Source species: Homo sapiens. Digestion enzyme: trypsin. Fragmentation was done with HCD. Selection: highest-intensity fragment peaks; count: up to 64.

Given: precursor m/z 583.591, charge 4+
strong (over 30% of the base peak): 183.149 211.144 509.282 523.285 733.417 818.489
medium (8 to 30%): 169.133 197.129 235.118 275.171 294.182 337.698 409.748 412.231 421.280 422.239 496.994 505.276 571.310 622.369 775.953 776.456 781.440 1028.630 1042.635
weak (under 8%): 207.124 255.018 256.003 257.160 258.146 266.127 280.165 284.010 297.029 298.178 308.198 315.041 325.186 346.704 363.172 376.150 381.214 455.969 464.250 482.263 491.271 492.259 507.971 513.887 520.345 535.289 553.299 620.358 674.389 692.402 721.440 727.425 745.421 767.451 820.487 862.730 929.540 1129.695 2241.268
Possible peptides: {"PIPISTTAPPVQTPLPVIPHQK": 0.99}
Modifications: none | Elemental formula: C109H179N27O29 | Calculated mass: 2330.3362 Da | Measured neutral mass: 2330.335 Da | Residues the ladder does not order: S5-A8, P10-Q12, P14-L15, Q21-K22
Labelled peaks:
275.17 → y2
412.23 → y3
509.28 → y4
622.37 → y5
721.44 → y6
818.49 → y7
409.75 → y7^2
1028.63 → y9
1129.70 → y10
727.43 → y13^2
775.95 → y14^2
745.42 → y21^3
211.14 → b2
308.20 → b3
421.28 → b4
781.44 → b8
257.16 → y2-H2O
258.15 → y2-NH3
491.27 → y4-H2O
492.26 → y4-NH3
620.36 → y11-H2O^2
767.45 → y14-NH3^2
692.40 → b7-H2O
183.15 → a2
169.13 → internal PV-CO
197.13 → internal PV
207.12 → internal PH-CO
235.12 → internal PH
266.13 → internal HQ
280.17 → internal PIS-H2O
294.18 → internal PPV
298.18 → internal PIS
325.19 → internal PVQ
422.24 → internal PPVQ
523.29 → internal PPVQT
571.31 → internal PISTTA
776.46 → y14^2 M+1